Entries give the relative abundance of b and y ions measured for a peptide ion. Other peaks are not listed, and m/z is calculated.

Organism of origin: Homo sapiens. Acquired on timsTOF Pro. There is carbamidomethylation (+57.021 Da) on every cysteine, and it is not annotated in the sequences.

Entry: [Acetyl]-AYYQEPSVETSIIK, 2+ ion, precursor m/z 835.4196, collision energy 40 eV
	1230.658 ... 219 y11
	1102.599 ... 244 y10
	973.556 ... 715 y9
	876.504 ... 690 y8
	697.283 ... 999 b5
	690.403 ... 682 y6
	568.240 ... 406 b4
	561.361 ... 569 y5
	460.313 ... 699 y4
	440.182 ... 195 b3
	277.118 ... 503 b2
	260.197 ... 73 y2

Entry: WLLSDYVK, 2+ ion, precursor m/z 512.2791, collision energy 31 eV
	837.472 ... 232 y7
	724.388 ... 999 y6
	611.304 ... 371 y5
	524.271 ... 202 y4
	413.255 ... 251 b3
	409.245 ... 273 y3
	246.181 ... 276 y2

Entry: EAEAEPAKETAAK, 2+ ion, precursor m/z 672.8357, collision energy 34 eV
	1127.521 ... 584 b11
	1056.484 ... 126 b10
	1015.542 ... 481 y10
	944.505 ... 379 y9
	815.462 ... 885 y8
	718.409 ... 150 y7
	647.372 ... 66 y6
	401.167 ... 457 b4
	330.130 ... 488 b3
	218.150 ... 999 y2

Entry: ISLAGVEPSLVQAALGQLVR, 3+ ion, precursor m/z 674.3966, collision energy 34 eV
	1054.637 ... 370 y10
	967.546 ... 130 b10
	955.568 ... 130 y9
	854.462 ... 678 b9
	827.510 ... 999 y8
	756.473 ... 438 y7
	685.436 ... 739 y6
	670.377 ... 746 b7
	572.352 ... 554 y5
	541.334 ... 561 b6
	515.330 ... 630 y4

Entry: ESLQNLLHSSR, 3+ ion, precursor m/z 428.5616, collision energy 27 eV
	954.512 ... 613 y8
	826.453 ... 757 y7
	599.326 ... 802 y5
	577.817 ... 568 y10++
	534.301 ... 68 y9++
	486.242 ... 68 y4
	413.730 ... 310 y7++
	349.183 ... 507 y3
	300.167 ... 999 y5++

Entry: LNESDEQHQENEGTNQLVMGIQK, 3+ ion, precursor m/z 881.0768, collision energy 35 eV
	1210.497 ... 416 b10
	1188.641 ... 611 y11
	1184.030 ... 486 b21++
	1033.457 ... 527 b18++
	983.922 ... 465 b17++
	953.396 ... 611 b8
	916.528 ... 590 y8
	788.470 ... 555 y7
	755.806 ... 451 b13++
	675.386 ... 340 y6
	662.774 ... 520 b11++
	576.317 ... 402 y5
	559.236 ... 645 b5
	445.277 ... 999 y4
	444.209 ... 381 b4

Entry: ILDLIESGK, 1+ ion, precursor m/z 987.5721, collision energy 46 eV
	784.445 ... 287 b7
	761.404 ... 852 y7
	646.377 ... 262 y6
	568.370 ... 369 b5
	533.293 ... 631 y5
	455.286 ... 631 b4
	420.209 ... 999 y4

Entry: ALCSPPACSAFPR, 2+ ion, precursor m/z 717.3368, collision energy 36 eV
	1249.545 ... 101 y11
	1089.515 ... 193 y10
	1002.483 ... 999 y9
	905.430 ... 387 y8
	808.377 ... 180 y7
	737.340 ... 309 y6
	577.309 ... 230 y5
	529.244 ... 373 b5
	345.159 ... 299 b3

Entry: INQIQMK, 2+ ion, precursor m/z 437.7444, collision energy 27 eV
	761.397 ... 999 y6
	647.354 ... 380 y5
	519.296 ... 484 y4
	406.212 ... 494 y3
	356.193 ... 494 b3
	278.153 ... 796 y2

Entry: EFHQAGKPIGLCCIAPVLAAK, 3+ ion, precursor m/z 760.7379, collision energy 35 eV
	1338.662 ... 266 b12
	1272.680 ... 262 y12
	1215.659 ... 314 y11
	1178.632 ... 143 b11
	1102.575 ... 208 y10
	1076.082 ... 382 y20++
	1067.550 ... 222 b20++
	1065.548 ... 160 b10
	1032.032 ... 355 b19++
	1008.526 ... 402 b9
	1002.548 ... 334 y19++
	996.513 ... 406 b18++
	942.544 ... 406 y9
	939.971 ... 467 b17++
	934.018 ... 406 y18++
	895.442 ... 208 b8
	890.437 ... 215 b16++
	869.989 ... 426 y17++
	841.911 ... 447 b15++
	834.470 ... 310 y16++
	806.392 ... 535 b14++
	805.960 ... 232 y15++
	798.389 ... 259 b7
	782.513 ... 521 y8
	749.850 ... 453 b13++
	741.912 ... 709 y14++
	670.294 ... 286 b6
	669.835 ... 562 b12++
	669.429 ... 603 y7
	636.844 ... 365 y12++
	613.273 ... 314 b5
	608.333 ... 239 y11++
	598.392 ... 276 y6
	589.819 ... 999 b11++
	551.791 ... 344 y10++
	542.236 ... 389 b4
	533.277 ... 344 b10++
	504.767 ... 293 b9++
	501.340 ... 218 y5
	471.776 ... 409 y9++
	448.225 ... 590 b8++
	414.177 ... 716 b3
	402.271 ... 488 y4
	289.187 ... 249 y3
	218.150 ... 303 y2

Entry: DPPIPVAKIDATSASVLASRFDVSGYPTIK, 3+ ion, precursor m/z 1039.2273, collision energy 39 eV
	1452.297 ... 425 y28++
	1219.650 ... 559 b24++
	917.501 ... 820 b19++
	870.470 ... 999 y16++
	690.382 ... 283 b7
	678.382 ... 358 y6
	466.284 ... 559 b9++

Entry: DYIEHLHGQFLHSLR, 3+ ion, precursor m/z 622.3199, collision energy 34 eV
	1344.728 ... 140 y11
	1240.575 ... 73 b10
	1207.669 ... 237 y10
	1094.585 ... 270 y9
	1093.506 ... 144 b9
	965.448 ... 192 b8
	957.526 ... 601 y8
	908.426 ... 241 b7
	900.505 ... 329 y7
	793.931 ... 331 y13++
	789.378 ... 227 b13++
	772.446 ... 398 y6
	771.367 ... 170 b6
	737.389 ... 393 y12++
	677.333 ... 317 b11++
	672.868 ... 682 y11++
	658.283 ... 114 b5
	625.378 ... 208 y5
	620.791 ... 360 b10++
	604.338 ... 258 y10++
	547.796 ... 239 y9++
	547.257 ... 239 b9++
	521.224 ... 249 b4
	512.294 ... 999 y4
	483.227 ... 218 b8++
	479.267 ... 97 y8++
	450.756 ... 282 y7++
	392.182 ... 223 b3
	386.727 ... 424 y6++
	375.235 ... 502 y3
	279.098 ... 568 b2
	256.651 ... 286 y4++